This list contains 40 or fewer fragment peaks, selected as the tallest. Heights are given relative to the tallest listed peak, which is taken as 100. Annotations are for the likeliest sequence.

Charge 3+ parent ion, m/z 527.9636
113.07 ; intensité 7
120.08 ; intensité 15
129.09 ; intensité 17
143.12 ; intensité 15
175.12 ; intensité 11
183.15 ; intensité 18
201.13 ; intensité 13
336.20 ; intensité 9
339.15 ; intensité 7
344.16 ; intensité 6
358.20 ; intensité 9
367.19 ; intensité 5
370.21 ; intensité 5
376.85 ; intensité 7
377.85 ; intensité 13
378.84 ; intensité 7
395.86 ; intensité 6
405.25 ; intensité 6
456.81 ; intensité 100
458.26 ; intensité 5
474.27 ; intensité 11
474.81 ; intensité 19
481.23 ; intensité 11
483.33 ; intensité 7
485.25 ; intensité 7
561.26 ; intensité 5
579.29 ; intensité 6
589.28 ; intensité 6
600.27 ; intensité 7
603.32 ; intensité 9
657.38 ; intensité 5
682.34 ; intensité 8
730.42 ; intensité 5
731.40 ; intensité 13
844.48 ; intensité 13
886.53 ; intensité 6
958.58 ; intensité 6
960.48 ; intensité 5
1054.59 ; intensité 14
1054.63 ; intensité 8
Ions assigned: [(175.12, "y1"), (474.27, "y4"), (603.32, "y5"), (731.40, "y6"), (1054.63, "y9"), (344.16, "y3-NH3"), (143.12, "a2")]
Rank 1: GLVEEPLLKEIGER
Confidence in the match: 90%
Other possibilities: none
Modified residues: none | Elemental formula: C70H120N18O23 | Calculated mass: 1580.8774 Da | Precursor error: -5.3 ppm | Explained intensity: 16% | Bond coverage: 5 of 13 | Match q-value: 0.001 | From protein: Aldo/keto reductases, related to diketogulonate reductase (Cgl0525, Q8NSZ0) | Location: 186-199 | Protein's organism: Corynebacterium glutamicum | Neutral mass: 1580.869 Da

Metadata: Origin (species): Corynebacterium glutamicum ATCC 13032. Experimental condition: strain: ATCC 13032; genotype: wild type; material: cells; medium: glucose minimal medium; time: late exponential phase; treatment: regular iron; dose: 36 µM iron. Enzymatic digestion was performed using trypsin. Measured on TripleTOF 6600.